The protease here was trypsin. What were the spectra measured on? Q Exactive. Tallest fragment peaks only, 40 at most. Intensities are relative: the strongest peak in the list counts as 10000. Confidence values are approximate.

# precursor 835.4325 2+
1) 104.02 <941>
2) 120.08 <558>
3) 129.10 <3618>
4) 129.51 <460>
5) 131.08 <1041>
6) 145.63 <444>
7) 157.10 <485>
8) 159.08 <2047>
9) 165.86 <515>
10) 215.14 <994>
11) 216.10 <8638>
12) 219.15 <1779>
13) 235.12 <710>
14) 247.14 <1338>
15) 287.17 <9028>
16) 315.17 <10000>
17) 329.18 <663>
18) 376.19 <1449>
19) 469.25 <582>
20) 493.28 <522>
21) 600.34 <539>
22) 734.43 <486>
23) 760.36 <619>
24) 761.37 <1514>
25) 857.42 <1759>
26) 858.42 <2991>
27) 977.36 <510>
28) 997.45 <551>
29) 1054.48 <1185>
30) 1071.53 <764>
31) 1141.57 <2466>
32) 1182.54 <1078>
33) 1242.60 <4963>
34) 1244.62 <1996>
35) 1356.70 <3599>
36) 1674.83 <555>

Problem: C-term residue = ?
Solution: A = alanine.

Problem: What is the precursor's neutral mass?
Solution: The neutral mass is 1668.850 Da, from (m/z − 1.00728) × 2.

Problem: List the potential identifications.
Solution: SAGVITAVNPHLGYEAA
Certainty: 99%
Runners-up: nothing close

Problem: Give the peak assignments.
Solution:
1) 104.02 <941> [n/a]
2) 120.08 <558> [n/a]
3) 129.10 <3618> [internal-GV-CO]
4) 129.51 <460> [n/a]
5) 131.08 <1041> [a2]
6) 145.63 <444> [n/a]
7) 157.10 <485> [internal-GV]
8) 159.08 <2047> [b2]
9) 165.86 <515> [n/a]
10) 215.14 <994> [internal-IT]
11) 216.10 <8638> [b3]
12) 219.15 <1779> [n/a]
13) 235.12 <710> [internal-PH]
14) 247.14 <1338> [n/a]
15) 287.17 <9028> [a4]
16) 315.17 <10000> [b4]
17) 329.18 <663> [n/a]
18) 376.19 <1449> [n/a]
19) 469.25 <582> [n/a]
20) 493.28 <522> [n/a]
21) 600.34 <539> [b7]
22) 734.43 <486> [n/a]
23) 760.36 <619> [y7]
24) 761.37 <1514> [n/a]
25) 857.42 <1759> [y8]
26) 858.42 <2991> [n/a]
27) 977.36 <510> [n/a]
28) 997.45 <551> [n/a]
29) 1054.48 <1185> [n/a]
30) 1071.53 <764> [n/a]
31) 1141.57 <2466> [y11]
32) 1182.54 <1078> [n/a]
33) 1242.60 <4963> [n/a]
34) 1244.62 <1996> [n/a]
35) 1356.70 <3599> [n/a]
36) 1674.83 <555> [n/a]

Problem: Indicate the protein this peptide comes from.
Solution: Aspartate ammonia-lyase (ansB, P26899), residues 408 to 424.

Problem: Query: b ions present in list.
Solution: b2, b3, b4 and b7.